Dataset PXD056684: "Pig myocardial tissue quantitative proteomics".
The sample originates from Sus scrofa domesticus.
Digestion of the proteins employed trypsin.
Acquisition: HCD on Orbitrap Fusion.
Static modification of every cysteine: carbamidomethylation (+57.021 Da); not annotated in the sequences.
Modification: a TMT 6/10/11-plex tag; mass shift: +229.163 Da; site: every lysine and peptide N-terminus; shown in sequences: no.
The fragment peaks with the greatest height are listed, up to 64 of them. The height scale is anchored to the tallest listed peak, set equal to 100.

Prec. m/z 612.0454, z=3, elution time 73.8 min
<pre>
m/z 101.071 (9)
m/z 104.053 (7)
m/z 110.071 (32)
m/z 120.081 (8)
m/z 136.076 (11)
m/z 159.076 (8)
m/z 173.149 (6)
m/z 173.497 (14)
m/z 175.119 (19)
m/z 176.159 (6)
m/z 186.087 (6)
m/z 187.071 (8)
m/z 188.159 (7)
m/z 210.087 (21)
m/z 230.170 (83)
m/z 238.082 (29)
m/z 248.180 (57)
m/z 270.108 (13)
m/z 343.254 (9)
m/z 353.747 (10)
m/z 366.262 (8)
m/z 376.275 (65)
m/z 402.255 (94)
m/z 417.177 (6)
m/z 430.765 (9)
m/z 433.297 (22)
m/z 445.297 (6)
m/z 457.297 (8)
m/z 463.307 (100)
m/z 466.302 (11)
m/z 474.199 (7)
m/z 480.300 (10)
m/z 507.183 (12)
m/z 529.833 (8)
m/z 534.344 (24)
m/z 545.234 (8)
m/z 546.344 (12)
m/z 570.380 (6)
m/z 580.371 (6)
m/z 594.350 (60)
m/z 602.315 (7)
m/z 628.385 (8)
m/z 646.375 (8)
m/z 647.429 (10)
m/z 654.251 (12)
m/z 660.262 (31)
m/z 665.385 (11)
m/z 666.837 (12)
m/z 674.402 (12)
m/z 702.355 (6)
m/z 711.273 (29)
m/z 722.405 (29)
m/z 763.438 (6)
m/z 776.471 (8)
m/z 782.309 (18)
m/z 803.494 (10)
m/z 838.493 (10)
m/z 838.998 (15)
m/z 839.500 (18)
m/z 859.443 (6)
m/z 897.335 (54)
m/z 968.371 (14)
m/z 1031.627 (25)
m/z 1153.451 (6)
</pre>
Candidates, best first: {"TKDGVVEITGK": 0.99}
Modified residues: only the fixed ones | Elemental formula: C73[13C]12H147N16[15N]3O24 | Theoretical neutral mass: 1833.1180 Da | Error: -2.0 ppm | Share of listed intensity explained: 35% | Bonds covered: 8 of 10 | Measured neutral mass: 1833.114 Da | Order taken from the database: T1-D3
Identified fragments:
<pre>
m/z 101.071 (9) [unassigned]
m/z 104.053 (7) [unassigned]
m/z 110.071 (32) [unassigned]
m/z 120.081 (8) [unassigned]
m/z 136.076 (11) [unassigned]
m/z 159.076 (8) [unassigned]
m/z 173.149 (6) [unassigned]
m/z 173.497 (14) [unassigned]
m/z 175.119 (19) [unassigned]
m/z 176.159 (6) [unassigned]
m/z 186.087 (6) [unassigned]
m/z 187.071 (8) [unassigned]
m/z 188.159 (7) [unassigned]
m/z 210.087 (21) [unassigned]
m/z 230.170 (83) [whole tag]
m/z 238.082 (29) [unassigned]
m/z 248.180 (57) [unassigned]
m/z 270.108 (13) [unassigned]
m/z 343.254 (9) [unassigned]
m/z 353.747 (10) [unassigned]
m/z 366.262 (8) [unassigned]
m/z 376.275 (65) [y1]
m/z 402.255 (94) [b3^2]
m/z 417.177 (6) [unassigned]
m/z 430.765 (9) [b4^2]
m/z 433.297 (22) [y2]
m/z 445.297 (6) [unassigned]
m/z 457.297 (8) [unassigned]
m/z 463.307 (100) [unassigned]
m/z 466.302 (11) [unassigned]
m/z 474.199 (7) [unassigned]
m/z 480.300 (10) [b5^2]
m/z 507.183 (12) [unassigned]
m/z 529.833 (8) [b6^2]
m/z 534.344 (24) [y3]
m/z 545.234 (8) [unassigned]
m/z 546.344 (12) [unassigned]
m/z 570.380 (6) [unassigned]
m/z 580.371 (6) [unassigned]
m/z 594.350 (60) [b7^2]
m/z 602.315 (7) [unassigned]
m/z 628.385 (8) [unassigned]
m/z 646.375 (8) [unassigned]
m/z 647.429 (10) [y4]
m/z 654.251 (12) [unassigned]
m/z 660.262 (31) [unassigned]
m/z 665.385 (11) [unassigned]
m/z 666.837 (12) [unassigned]
m/z 674.402 (12) [unassigned]
m/z 702.355 (6) [unassigned]
m/z 711.273 (29) [unassigned]
m/z 722.405 (29) [unassigned]
m/z 763.438 (6) [unassigned]
m/z 776.471 (8) [y5]
m/z 782.309 (18) [unassigned]
m/z 803.494 (10) [unassigned]
m/z 838.493 (10) [unassigned]
m/z 838.998 (15) [unassigned]
m/z 839.500 (18) [unassigned]
m/z 859.443 (6) [unassigned]
m/z 897.335 (54) [unassigned]
m/z 968.371 (14) [unassigned]
m/z 1031.627 (25) [y8]
m/z 1153.451 (6) [unassigned]
</pre>